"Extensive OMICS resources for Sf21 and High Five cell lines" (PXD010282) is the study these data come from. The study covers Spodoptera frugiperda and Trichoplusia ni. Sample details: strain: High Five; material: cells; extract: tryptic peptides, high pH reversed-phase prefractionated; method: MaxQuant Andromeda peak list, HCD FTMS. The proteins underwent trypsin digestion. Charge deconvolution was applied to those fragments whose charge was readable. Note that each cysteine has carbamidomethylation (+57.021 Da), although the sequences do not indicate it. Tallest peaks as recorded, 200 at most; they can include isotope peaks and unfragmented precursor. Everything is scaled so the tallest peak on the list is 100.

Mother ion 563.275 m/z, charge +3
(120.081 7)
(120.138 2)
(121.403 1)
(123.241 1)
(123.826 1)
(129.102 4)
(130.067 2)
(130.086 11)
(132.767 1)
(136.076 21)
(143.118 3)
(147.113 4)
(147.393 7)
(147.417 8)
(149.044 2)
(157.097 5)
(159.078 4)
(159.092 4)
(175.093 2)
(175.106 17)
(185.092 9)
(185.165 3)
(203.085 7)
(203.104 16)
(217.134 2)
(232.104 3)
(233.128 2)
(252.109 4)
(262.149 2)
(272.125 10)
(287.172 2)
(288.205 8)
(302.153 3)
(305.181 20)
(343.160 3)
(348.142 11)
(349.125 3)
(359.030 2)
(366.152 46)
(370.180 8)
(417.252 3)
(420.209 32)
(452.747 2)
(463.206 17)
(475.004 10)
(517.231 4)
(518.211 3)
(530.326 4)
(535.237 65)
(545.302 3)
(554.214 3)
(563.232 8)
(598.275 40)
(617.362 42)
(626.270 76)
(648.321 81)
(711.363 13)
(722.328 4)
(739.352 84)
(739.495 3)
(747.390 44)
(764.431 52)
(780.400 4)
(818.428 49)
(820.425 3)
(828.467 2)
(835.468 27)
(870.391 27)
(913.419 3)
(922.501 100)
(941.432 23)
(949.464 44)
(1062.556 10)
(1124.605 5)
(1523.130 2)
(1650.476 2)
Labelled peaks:
147.113: y1
305.181: y3
420.209: y4
535.237: y5
648.321: y6
747.390: y7
818.428: y8
949.464: y9
1062.556: y10
252.109: b2
366.152: b3
463.206: b4
232.104: b4^2+
626.270: b5
739.352: b6
370.180: b6^2+
870.391: b7
941.432: b8
129.102: y1-18
130.086: y1-17
287.172: y3-18
517.231: y5-18
518.211: y5-17
348.142: b3-18
349.125: b3-17
722.328: b6-17
598.275: a5
711.363: a6
159.078: GT internal
203.085: MA internal
302.153: MAV internal
136.076: Y immonium
Peptide call: HNNPYIMAVLN[Deamidated]DGTK
Estimated confidence: 0.99
Mods: deamidation on N11; Chemical formula: C73H114N20O24S; Matched intensity: 66%; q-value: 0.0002; Precursor neutral mass: 1686.803 Da